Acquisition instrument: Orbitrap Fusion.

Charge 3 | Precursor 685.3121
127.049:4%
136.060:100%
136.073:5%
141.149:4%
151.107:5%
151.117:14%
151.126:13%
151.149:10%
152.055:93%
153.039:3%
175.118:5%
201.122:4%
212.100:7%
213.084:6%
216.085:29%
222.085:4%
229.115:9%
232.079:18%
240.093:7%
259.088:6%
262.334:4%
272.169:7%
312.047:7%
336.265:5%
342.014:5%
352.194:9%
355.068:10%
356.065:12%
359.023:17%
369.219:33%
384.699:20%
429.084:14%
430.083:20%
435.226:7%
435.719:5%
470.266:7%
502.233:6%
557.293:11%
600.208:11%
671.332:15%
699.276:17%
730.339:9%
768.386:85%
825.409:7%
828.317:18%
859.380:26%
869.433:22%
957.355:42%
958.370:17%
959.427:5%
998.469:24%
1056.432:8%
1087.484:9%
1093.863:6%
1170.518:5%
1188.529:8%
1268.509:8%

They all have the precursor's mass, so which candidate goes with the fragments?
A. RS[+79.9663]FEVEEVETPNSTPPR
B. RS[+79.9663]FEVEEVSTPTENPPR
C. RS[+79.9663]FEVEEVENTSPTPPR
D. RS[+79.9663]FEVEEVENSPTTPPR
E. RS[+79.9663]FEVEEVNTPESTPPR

The answer is A. b and y ions matched: 16 for A, 9 for B, 12 for C, 12 for D and 12 for E.

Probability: 0.99
Fragment ions:
768.386 → y(7)
957.355 → b(7)
369.219 → y(3)
859.380 → b(7)-H3PO4
998.469 → y(9)
869.433 → y(8)
384.699 → y(7)(2+)
828.317 → b(6)
699.276 → b(5)
958.370 → b(7) M+1
671.332 → y(6)
557.293 → y(5)
600.208 → b(4)
1087.484 → b(9)-H3PO4
229.115 → internal-EV
352.194 → y(3)-NH3
730.339 → b(6)-H3PO4
1268.509 → b(10)-H2O
1056.432 → b(8)
1188.529 → b(10)-H3PO4
470.266 → y(4)
212.100 → internal-PN
272.169 → y(2)
435.226 → y(8)(2+)
502.233 → b(4)-H3PO4
259.088 → internal-EE
175.118 → y(1)
201.122 → internal-EV-CO